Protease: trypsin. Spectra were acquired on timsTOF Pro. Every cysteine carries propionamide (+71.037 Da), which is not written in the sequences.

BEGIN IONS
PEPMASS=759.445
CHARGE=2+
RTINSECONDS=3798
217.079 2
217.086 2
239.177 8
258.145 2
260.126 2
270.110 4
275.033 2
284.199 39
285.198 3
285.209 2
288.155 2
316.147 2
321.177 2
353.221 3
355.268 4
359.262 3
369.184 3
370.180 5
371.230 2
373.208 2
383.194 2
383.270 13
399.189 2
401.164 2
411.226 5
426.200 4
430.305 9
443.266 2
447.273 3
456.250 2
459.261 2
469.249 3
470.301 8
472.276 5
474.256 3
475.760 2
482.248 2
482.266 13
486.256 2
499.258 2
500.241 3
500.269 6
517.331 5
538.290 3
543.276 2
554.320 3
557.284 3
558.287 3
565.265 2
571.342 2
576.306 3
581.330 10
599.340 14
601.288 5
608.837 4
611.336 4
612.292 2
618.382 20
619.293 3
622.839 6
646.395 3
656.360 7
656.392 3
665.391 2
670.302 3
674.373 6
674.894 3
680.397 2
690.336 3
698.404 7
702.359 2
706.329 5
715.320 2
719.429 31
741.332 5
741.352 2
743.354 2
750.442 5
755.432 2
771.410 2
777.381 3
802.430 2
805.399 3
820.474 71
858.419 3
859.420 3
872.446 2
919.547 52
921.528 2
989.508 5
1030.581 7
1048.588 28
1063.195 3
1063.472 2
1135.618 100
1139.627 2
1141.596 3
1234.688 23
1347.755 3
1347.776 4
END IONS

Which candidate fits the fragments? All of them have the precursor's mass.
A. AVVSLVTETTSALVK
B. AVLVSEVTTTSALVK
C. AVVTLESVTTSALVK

B
Compare the matched b and y ions: 9 for A, 16 for B and 7 for C.

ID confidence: 0.99
Ion assignments:
* 1135.618 = y11
* 820.474 = y8
* 919.547 = y9
* 284.199 = b3
* 719.429 = y7
* 1048.588 = y10
* 1234.688 = y12
* 618.382 = y6
* 599.340 = b6
* 383.270 = b4
* 581.330 = b6-H2O
* 430.305 = y4
* 470.301 = b5
* 698.404 = b7
* 1030.581 = y10-H2O
* 517.331 = y5
* 750.442 = p-H2O++
* 1347.776 = y13
* 355.268 = a4
* 608.837 = y12-H2O++
* 1141.596 = b12-H2O
* 359.262 = y3
* 316.147 = internal-VSE
* 680.397 = b7-H2O
* 373.208 = internal-TSAL
* 571.342 = a6
* 260.126 = internal-TSA
* 665.391 = y13-H2O++
* 371.230 = internal-SALV